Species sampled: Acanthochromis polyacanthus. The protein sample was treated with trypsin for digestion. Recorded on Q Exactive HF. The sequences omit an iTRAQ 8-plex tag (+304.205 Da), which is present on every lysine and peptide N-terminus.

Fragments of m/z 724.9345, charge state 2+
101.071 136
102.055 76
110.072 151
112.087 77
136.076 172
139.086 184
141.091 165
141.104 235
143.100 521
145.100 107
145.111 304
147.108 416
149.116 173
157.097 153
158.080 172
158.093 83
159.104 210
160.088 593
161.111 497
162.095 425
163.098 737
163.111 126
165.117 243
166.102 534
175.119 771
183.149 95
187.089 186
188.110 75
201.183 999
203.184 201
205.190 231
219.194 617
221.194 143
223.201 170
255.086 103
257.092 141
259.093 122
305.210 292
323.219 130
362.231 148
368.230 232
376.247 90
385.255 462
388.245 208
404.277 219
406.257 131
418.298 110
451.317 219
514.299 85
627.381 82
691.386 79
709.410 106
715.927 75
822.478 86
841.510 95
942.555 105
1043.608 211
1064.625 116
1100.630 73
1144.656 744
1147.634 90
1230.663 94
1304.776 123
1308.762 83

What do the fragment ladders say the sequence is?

Since the precursor at m/z 724.9345 has charge 2+, its neutral mass is 1447.854 Da.

y fragments, read from the C-terminus, starting with one water and one proton (19.018):
y1 175.119: +156.101 = R
y3 385.255: +210.136 = a gap that could be L/I + P
y4 514.299: +129.044 = E
y5 627.381: +113.082 = L/I
y7 841.510: +214.129 = a gap that could be L/I + T
y8 942.555: +101.045 = T
y9 1043.608: +101.053 = T
The gap from the last y ion to the whole peptide (MH+) is 405.25, which corresponds to T with the terminal +304.21

Start at 1.007 (a proton) and follow the b series from the N-terminus:
b1 406.257: +405.250 = T with the terminal +304.21
b(n) 709.410: +303.153 = a gap that could be F + R, or M(+15.99) + R
b(n) 822.478: +113.068 = L/I

The complement of y 841.510 lies 101.05 from b 709.410: T

Combined: TTTTLLE<210.136>R. These steps give only the mass of each gap. Leu and Ile weigh the same, so both are written L.

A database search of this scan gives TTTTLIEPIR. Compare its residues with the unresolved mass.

The gap of 210.136 is PI, calculated 210.137.
Whole peptide: calculated 1447.855 Da, measured 1447.854.

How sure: 0.99
Fragment assignments: 175.119 is y1+ | 385.255 is y3+ | 514.299 is y4+ | 627.381 is y5+ | 841.510 is y7+ | 942.555 is y8+ | 1043.608 is y9+ | 406.257 is b1+ | 709.410 is b4+ | 822.478 is b5+ | 1064.625 is b7+ | 158.093 is y1-NH3+ | 368.230 is y3-NH3+ | 362.231 is y6-NH3++ | 691.386 is b4-H2O+ | 715.927 is precursor-H2O++ | 102.055 is E immonium | 112.087 is R-NH3 immonium | 305.210 is cleaved tag